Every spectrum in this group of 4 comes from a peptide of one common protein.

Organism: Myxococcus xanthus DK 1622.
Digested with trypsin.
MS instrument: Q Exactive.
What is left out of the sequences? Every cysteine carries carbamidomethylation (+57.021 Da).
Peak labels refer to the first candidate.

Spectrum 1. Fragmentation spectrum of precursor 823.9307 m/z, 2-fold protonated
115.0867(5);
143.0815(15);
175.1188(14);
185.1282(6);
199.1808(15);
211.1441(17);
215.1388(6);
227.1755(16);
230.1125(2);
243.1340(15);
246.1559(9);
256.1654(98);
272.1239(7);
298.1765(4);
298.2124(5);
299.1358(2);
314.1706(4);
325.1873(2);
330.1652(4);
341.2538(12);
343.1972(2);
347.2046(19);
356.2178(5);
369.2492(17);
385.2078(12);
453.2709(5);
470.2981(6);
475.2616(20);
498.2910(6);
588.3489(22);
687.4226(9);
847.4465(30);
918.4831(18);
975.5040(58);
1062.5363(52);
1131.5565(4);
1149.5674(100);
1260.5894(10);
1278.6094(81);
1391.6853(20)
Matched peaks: 175.1188 -> y1, 246.1559 -> y2, 347.2046 -> y3, 475.2616 -> y4, 588.3489 -> y5, 847.4465 -> y7, 918.4831 -> y8, 975.5040 -> y9, 1062.5363 -> y10, 1149.5674 -> y11, 1278.6094 -> y12, 1391.6853 -> y13, 143.0815 -> b2, 256.1654 -> b3, 369.2492 -> b4, 498.2910 -> b5, 1131.5565 -> y11-H2O, 1260.5894 -> y12-H2O, 115.0867 -> a2, 341.2538 -> a4, 470.2981 -> a5, 185.1282 -> int. AL, 199.1808 -> int. LL-CO, 215.1388 -> int. LE-CO, 227.1755 -> int. LL, 230.1125 -> int. QT, 243.1340 -> int. LE, 298.2124 -> int. ALL, 325.1873 -> int. LQT-H2O, 330.1652 -> int. LES, 343.1972 -> int. LQT, 356.2178 -> int. LLE
Candidate peptides:
- AALLESSGACVLQTAR | confident, 99%

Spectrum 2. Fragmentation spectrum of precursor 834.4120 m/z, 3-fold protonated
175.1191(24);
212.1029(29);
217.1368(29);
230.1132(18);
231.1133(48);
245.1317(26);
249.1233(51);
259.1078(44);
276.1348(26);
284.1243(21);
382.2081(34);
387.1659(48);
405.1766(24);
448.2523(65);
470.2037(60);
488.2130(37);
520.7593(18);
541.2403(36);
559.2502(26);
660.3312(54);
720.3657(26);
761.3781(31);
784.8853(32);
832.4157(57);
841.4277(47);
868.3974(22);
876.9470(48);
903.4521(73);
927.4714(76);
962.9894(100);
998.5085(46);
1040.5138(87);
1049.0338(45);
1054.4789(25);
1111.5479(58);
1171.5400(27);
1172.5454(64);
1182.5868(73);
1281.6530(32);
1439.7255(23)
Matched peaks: 175.1191 -> y1, 448.2523 -> y4, 660.3312 -> y6, 761.3781 -> y7, 832.4157 -> y8, 903.4521 -> y9, 1040.5138 -> y10, 520.7593 -> y10^2, 1111.5479 -> y11, 1182.5868 -> y12, 1281.6530 -> y13, 1439.7255 -> y15, 720.3657 -> y15^2, 784.8853 -> y16^2, 841.4277 -> y17^2, 876.9470 -> y18^2, 927.4714 -> y19^2, 962.9894 -> y20^2, 998.5085 -> y21^2, 1049.0338 -> y22^2, 405.1766 -> b3, 259.1078 -> b2-H2O, 387.1659 -> b3-H2O, 488.2130 -> b4-H2O, 559.2502 -> b5-H2O, 249.1233 -> a2, 212.1029 -> int. QT-H2O, 230.1132 -> int. QT, 276.1348 -> int. FQ, 284.1243 -> int. PDA
Candidate peptides:
- EFQTAATALESAVAAHAATPDATTR | confident, 99%

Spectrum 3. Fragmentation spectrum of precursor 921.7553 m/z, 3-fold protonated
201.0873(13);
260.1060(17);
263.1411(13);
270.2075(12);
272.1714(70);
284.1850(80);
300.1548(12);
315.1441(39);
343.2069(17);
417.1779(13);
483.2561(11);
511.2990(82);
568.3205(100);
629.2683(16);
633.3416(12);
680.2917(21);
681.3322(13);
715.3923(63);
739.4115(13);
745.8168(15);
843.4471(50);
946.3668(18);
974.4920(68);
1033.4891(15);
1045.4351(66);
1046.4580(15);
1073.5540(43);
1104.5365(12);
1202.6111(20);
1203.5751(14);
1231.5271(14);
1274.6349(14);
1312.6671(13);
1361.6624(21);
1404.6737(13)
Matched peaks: 272.1714 -> y2, 343.2069 -> y3, 511.2990 -> y5, 568.3205 -> y6, 715.3923 -> y7, 843.4471 -> y8, 974.4920 -> y9, 1073.5540 -> y10, 1202.6111 -> y11, 1404.6737 -> y13, 201.0873 -> b2, 629.2683 -> b5, 946.3668 -> b8, 1045.4351 -> b9, 1231.5271 -> b10, 680.2917 -> b11^2, 745.8168 -> b12^2, 260.1060 -> int. QM, 300.1548 -> int. AEV, 315.1441 -> int. WQ, 417.1779 -> int. AMDV
Candidate peptides:
- EAYHQAMDVWQMAEVMQFGPAAPR | confident, 99%

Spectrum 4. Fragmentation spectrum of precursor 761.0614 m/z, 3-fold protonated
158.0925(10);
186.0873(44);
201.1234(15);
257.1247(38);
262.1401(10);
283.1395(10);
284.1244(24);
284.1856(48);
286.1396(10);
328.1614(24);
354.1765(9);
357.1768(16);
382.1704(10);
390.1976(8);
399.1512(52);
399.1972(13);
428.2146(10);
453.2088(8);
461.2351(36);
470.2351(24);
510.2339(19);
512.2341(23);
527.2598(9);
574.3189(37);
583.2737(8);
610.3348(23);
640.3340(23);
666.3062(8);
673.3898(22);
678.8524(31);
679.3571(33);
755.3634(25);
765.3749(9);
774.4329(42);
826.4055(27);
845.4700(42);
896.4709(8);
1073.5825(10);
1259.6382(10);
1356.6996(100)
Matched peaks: 262.1401 -> y2, 390.1976 -> y3, 461.2351 -> y4, 574.3189 -> y5, 673.3898 -> y6, 774.4329 -> y7, 845.4700 -> y8, 1073.5825 -> y10, 1259.6382 -> y12, 1356.6996 -> y13, 678.8524 -> y13^2, 186.0873 -> b2, 257.1247 -> b3, 328.1614 -> b4, 399.1972 -> b5, 470.2351 -> b6, 527.2598 -> b7, 640.3340 -> b8, 755.3634 -> b9, 826.4055 -> b10, 382.1704 -> b5-NH3, 453.2088 -> b6-NH3, 510.2339 -> b7-NH3, 158.0925 -> a2, 201.1234 -> int. TV, 284.1244 -> int. PGE, 286.1396 -> int. GID, 357.1768 -> int. AGID, 399.1512 -> int. PGED, 428.2146 -> int. LAQD, 512.2341 -> int. PGEDL, 583.2737 -> int. PGEDLA, 679.3571 -> y13^2 13C
Candidate peptides:
- NAAAAAGIDAVPGEDLATVLAQDK | confident, 99%

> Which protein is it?
Imelysin-like domain-containing protein (MXAN_5025, Q1D2E3).

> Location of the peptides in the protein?
AALLESSGACVLQTAR (80-95), EFQTAATALESAVAAHAATPDATTR (96-120), EAYHQAMDVWQMAEVMQFGPAAPR (125-148), NAAAAAGIDAVPGEDLATVLAQDK (377-400).

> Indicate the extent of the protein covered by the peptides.
They cover 89 of 438 residues (20%).